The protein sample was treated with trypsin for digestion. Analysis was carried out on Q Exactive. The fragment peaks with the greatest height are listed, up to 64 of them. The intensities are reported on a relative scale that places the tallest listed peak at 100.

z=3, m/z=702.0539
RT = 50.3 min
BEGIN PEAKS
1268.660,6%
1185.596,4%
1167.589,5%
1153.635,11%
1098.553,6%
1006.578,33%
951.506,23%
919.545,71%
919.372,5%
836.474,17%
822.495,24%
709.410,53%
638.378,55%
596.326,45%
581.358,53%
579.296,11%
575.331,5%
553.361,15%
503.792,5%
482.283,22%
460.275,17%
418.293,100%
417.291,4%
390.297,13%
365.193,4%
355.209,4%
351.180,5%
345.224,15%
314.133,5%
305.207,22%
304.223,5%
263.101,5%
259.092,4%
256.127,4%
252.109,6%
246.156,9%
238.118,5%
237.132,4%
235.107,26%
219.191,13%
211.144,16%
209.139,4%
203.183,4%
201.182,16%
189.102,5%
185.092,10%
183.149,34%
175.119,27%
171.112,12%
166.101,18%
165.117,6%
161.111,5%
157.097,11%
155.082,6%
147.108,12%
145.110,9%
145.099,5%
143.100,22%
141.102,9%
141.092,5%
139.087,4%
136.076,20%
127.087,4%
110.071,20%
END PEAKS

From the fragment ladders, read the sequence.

The precursor at m/z 702.0539 with charge 3+ has a neutral mass of 2103.140 Da.

Take water plus a proton (19.018) as the start and read the y series from the C-terminus:
y1 175.119: +156.101 = R
y2 246.156: +71.037 = A
y3 345.224: +99.068 = V
y4 482.283: +137.059 = H
y5 596.326: +114.043 = N
y6 709.410: +113.084 = L/I
y7 822.495: +113.085 = L/I
y8 919.545: +97.050 = P
y9 1006.578: +87.033 = S
y10 1153.635: +147.057 = F
y11 1268.660: +115.025 = possibly D
Intact peptide (MH+) less the final y ion: 835.49 = an open gap

Beginning at a proton (1.007), read the b ions from the N-terminus:
b1 418.293: +417.286 = L/I with the terminal +304.21
b2 581.358: +163.065 = Y
b3 638.378: +57.020 = G
b5 836.474: +198.096 = perhaps P + T (order unknown)
b6 951.506: +115.032 = possibly D
b8 1185.596: +234.090 = perhaps A + Y, or F + S (order unknown)

That gives [+304.2054]-LYG<198.096><115.032>FSPLLNHVAR; these steps do not settle the rest. Read L as L or I.

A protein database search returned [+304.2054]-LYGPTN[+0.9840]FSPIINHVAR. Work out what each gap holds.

PT accounts for the 198.096 gap (calc. 198.100).
N[+0.9840] accounts for the 115.032 gap (calc. 115.027).
Whole peptide: calculated 2103.142 Da, measured 2103.140.

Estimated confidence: 99%
Labelled peaks: 175.12 is y1, 246.16 is y2, 345.22 is y3, 482.28 is y4, 596.33 is y5, 709.41 is y6, 355.21 is y6^2, 822.50 is y7, 919.55 is y8, 460.28 is y8^2, 1006.58 is y9, 503.79 is y9^2, 1153.64 is y10, 1268.66 is y11, 418.29 is b1, 581.36 is b2, 638.38 is b3, 836.47 is b5, 951.51 is b6, 1185.60 is b8, 579.30 is y5-17, 1167.59 is b8-18, 390.30 is a1, 553.36 is a2, 127.09 is int GP-28, 155.08 is int GP, 157.10 is int SP-28, 171.11 is int VA, 183.15 is int PI-28, 185.09 is int SP, 209.14 is int HV-28, 211.14 is int PI, 235.11 is int FS, 237.13 is int HV, 238.12 is int GPT-18, 252.11 is int NH, 256.13 is int GPT, 263.10 is int N[+0.9840]F, 314.13 is int PTN[+0.9840], 351.18 is int NHV, 365.19 is int INH, 575.33 is int PIINH, 110.07 is immonium H, 136.08 is immonium Y